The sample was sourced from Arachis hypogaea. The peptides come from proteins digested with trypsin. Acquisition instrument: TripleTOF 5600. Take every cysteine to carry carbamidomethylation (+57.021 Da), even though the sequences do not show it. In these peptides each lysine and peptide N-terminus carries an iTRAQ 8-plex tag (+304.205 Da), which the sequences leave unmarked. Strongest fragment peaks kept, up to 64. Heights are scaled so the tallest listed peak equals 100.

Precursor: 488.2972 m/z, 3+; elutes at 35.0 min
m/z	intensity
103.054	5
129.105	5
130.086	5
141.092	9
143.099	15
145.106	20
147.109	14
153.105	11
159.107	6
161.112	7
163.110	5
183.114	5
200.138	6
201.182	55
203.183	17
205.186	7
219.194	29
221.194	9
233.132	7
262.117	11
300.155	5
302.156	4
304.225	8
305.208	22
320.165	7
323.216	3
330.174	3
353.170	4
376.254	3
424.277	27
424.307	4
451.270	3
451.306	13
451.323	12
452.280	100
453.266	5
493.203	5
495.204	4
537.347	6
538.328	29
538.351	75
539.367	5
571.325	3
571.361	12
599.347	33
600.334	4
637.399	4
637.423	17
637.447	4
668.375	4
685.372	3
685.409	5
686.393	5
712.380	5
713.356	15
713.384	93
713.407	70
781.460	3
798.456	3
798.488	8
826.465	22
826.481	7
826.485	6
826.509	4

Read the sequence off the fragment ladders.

At charge 3+, a precursor m/z of 488.2972 gives a neutral mass of 1461.870 Da.

From the C-terminus, the y series, with water plus one proton (19.018) as its origin:
y1 451.323: +432.305 = K(+304.21)
y2 538.351: +87.028 = S
y3 637.423: +99.072 = V
From the last y ion up to MH+: 825.45 = residues left unassigned

b series from the N-terminal end, starting value H+ (1.007):
b1 452.280: +451.273 = F with the terminal +304.21
b2 599.347: +147.067 = F
b3 713.384: +114.037 = N
b4 826.481: +113.097 = L/I
Step from the last b ion to MH+ less water: 618.39 = maybe K(+304.21) + W; order not shown

The matched peptide is FFNLVSK, calculated mass 1461.881 Da. Note that the steps do not separate L from I.

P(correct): 98%
Peaks accounted for:
mz,ion
451.32,y1
452.28,b1
538.35,y2
571.36,a2
599.35,b2
637.42,y3
685.41,a3
713.38,b3
798.49,a4
826.48,b4